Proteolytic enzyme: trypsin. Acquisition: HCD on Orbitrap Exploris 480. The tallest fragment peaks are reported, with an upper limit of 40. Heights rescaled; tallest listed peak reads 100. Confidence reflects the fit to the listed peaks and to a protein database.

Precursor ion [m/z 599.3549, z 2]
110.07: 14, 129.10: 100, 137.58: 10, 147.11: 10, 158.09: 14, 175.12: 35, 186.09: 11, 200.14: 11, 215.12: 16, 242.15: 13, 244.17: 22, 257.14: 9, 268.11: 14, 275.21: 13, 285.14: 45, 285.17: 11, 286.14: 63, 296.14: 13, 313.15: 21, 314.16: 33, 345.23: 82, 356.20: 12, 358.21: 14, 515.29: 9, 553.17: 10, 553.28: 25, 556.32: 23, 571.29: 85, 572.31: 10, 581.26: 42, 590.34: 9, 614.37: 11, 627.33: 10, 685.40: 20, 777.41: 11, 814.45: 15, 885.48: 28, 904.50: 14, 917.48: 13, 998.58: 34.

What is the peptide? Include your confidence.
AKLAEAVAATPR (98%)

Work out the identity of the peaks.
158.09 y1-NH3 | 175.12 y1 | 200.14 b2 | 242.15 internal AVA | 356.20 y3-NH3 | 515.29 y5 | 590.34 precursor-H2O^2 | 614.37 y6 | 685.40 y7 | 814.45 y8 | 885.48 y9 | 998.58 y10

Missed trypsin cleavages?
1 missed: after K2.

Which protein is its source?
PD-(D/E)XK nuclease family protein (C3Y92_04905, A0A4P6HJ60, Solidesulfovibrio carbinolicus), residues 809 to 820.

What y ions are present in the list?
y1, y5, y6, y7, y8, y9 and y10.